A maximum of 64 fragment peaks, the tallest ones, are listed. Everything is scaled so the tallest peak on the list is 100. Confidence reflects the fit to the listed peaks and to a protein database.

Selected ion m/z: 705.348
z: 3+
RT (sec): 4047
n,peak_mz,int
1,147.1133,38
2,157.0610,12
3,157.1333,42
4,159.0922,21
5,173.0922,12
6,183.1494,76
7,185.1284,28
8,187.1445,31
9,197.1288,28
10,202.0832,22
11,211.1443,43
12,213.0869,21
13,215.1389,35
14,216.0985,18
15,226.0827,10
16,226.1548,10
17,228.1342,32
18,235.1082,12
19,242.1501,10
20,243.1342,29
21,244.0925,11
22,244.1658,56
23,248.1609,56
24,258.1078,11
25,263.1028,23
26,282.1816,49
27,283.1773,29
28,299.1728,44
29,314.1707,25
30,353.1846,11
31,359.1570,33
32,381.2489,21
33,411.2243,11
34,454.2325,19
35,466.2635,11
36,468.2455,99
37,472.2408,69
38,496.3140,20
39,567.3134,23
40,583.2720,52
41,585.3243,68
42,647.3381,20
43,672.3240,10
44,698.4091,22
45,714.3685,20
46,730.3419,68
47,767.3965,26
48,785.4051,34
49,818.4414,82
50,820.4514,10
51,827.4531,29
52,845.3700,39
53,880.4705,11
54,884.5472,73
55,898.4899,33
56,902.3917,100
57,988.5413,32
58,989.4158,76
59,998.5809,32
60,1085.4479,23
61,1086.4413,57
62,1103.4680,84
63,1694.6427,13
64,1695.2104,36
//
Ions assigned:
147.1133 y1 +K
248.1609 y2 +T
411.2243 y3 +Y
468.2455 y4 +G
583.2720 y5 +D
730.3419 y6 +F
845.3700 y7 +D
902.3917 y8 +G
989.4158 y9 +S
1103.4680 y10 +N
215.1389 b2 +IT
472.2408 b4 +EQ
585.3243 b5 +L
698.4091 b6 +I
827.4531 b7 +E
898.4899 b8 +A
1085.4479 y10-H2O
1086.4413 y10-NH3
197.1288 b2-H2O
454.2325 b4-H2O
567.3134 b5-H2O
880.4705 b8-H2O
187.1445 a2
157.1333 AI-CO internal
185.1284 AI internal
202.0832 NS internal
228.1342 IN internal
235.1082 DF-CO internal
242.1501 QL internal
243.1342 IE internal
258.1078 EQ internal
263.1028 DF internal
299.1728 AIN internal
314.1707 IEA internal
359.1570 TEQ internal
Shortlist: {"ITEQLIEAINSGDFDGYTK": 0.99}
Chemical formula: C93H144N22O34
Calculated monoisotopic mass: 2113.0215 Da
Bonds covered: 16 of 18
Protein: Calcium/calmodulin-dependent protein kinase type II alpha chain (CaMKII, Q00168)
Species: Drosophila melanogaster
Observed mass: 2113.022 Da

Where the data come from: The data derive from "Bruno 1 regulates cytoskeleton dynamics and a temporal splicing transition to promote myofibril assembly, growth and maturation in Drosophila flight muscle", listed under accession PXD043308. The specimen is from Drosophila melanogaster. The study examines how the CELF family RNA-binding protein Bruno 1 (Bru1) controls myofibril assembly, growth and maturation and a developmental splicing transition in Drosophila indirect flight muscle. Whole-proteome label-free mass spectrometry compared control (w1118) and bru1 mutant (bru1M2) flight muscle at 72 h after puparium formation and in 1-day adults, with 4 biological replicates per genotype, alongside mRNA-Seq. Sample conditions: material: flight muscle. enzyme=trypsin. MS/MS on Q Exactive HF, fragmentation by HCD.